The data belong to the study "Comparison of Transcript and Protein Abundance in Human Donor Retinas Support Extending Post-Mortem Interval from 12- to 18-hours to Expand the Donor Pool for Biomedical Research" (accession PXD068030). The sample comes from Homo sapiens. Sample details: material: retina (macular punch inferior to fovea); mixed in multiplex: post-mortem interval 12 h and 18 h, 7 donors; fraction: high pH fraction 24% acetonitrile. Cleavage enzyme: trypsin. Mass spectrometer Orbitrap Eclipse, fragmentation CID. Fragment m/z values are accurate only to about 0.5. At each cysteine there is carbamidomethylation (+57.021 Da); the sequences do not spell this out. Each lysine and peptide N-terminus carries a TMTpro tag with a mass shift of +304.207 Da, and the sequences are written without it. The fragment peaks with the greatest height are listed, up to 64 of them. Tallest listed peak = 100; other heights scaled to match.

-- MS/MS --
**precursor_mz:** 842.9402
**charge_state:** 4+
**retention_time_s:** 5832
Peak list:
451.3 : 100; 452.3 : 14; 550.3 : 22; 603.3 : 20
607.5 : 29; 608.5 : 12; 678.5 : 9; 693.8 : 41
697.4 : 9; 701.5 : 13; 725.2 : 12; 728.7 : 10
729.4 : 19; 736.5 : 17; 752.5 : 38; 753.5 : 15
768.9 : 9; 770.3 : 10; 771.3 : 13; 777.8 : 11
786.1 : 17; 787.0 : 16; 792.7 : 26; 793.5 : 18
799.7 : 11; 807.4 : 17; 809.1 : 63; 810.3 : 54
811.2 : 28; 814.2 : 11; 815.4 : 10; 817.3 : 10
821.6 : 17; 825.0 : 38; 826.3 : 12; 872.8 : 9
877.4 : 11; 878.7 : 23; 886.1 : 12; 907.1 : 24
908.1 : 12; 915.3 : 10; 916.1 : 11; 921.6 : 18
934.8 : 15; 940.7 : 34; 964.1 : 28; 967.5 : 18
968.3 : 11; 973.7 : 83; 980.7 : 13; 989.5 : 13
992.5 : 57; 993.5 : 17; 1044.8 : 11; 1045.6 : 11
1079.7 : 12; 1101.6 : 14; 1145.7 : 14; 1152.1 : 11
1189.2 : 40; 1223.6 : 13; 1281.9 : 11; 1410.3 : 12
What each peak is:
451.3  y1
452.3  y1 13C
550.3  y2
607.5  y3
608.5  y3 13C
736.5  y4
752.5  b11 2+
807.4  y5
809.1  b12 2+
877.4  b5 or y13 2+
907.1  b14-H2O 2+
916.1  b14 2+
980.7  b15 2+
992.5  b6
993.5  b6 13C
1101.6  b17 2+
1152.1  b18 2+
1189.2  y19 2+
1281.9  b20 2+
1410.3  b23 2+
Best hit: TLTQEDPGDNQITLEEITQMAEGVK (90%)
Chemical formula: C131[13C]14H240N32[15N]4O52S; Mass error: +0.1 ppm; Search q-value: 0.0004; Order taken from the database: T1-D6, P7-Q11, T13-L14, E16-I17, Q19-M20